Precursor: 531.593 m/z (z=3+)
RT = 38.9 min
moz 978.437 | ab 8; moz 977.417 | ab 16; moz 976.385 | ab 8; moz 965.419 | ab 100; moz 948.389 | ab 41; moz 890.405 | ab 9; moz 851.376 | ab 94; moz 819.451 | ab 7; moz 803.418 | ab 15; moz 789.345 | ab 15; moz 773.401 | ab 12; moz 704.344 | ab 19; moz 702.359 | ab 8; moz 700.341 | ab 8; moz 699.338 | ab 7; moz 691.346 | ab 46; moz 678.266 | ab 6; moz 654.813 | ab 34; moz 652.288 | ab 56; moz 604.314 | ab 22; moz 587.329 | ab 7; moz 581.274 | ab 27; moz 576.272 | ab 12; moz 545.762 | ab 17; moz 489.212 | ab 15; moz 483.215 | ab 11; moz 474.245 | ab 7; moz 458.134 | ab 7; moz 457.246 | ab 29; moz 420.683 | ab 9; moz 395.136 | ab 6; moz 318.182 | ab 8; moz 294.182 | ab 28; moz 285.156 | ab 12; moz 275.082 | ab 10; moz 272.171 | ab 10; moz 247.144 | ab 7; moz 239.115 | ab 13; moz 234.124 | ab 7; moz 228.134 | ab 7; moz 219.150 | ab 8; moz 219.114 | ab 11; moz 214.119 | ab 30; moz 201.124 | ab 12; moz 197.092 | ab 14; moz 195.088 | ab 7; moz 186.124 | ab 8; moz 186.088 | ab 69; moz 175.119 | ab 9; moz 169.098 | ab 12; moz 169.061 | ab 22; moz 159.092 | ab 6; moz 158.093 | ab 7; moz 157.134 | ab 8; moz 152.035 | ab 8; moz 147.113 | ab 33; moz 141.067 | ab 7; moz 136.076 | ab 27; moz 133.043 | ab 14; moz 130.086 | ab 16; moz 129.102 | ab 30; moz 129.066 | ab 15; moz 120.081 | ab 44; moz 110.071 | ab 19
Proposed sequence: GQVFALSTHPYGC[+57.0215]R
Chance of being right: 0.99
Molecular formula: C70H105N21O20S | Explained intensity: 36% | Source protein: Pumilio homolog 1 (Pum1, Q80U78) | Organism: Mus musculus | Residues whose order the peaks leave open: G1-Q2, P10-C13
Interpreted peaks: 110.071 imm H | 120.081 imm F | 133.043 imm C(cam) | 136.076 imm Y | 158.093 a2+ | 169.061 b2-NH3+ | 175.119 y1+ | 186.088 b2+ | 285.156 b3+ | 318.182 internal VFA | 489.212 y8++ | 545.762 y9++ | 581.274 y10++ | 652.288 y5+ | 654.813 y11++ | 704.344 y12++ | 789.345 y6+ | 890.405 y7+ | 977.417 y8+

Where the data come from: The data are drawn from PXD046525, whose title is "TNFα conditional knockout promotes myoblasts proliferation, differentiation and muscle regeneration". Sample organism: Mus musculus. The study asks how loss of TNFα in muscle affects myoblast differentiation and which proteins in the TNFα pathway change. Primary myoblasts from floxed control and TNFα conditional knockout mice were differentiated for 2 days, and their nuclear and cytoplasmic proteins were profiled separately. The protease used was trypsin. Spectra were acquired by HCD fragmentation; the instrument was Orbitrap Exploris 480.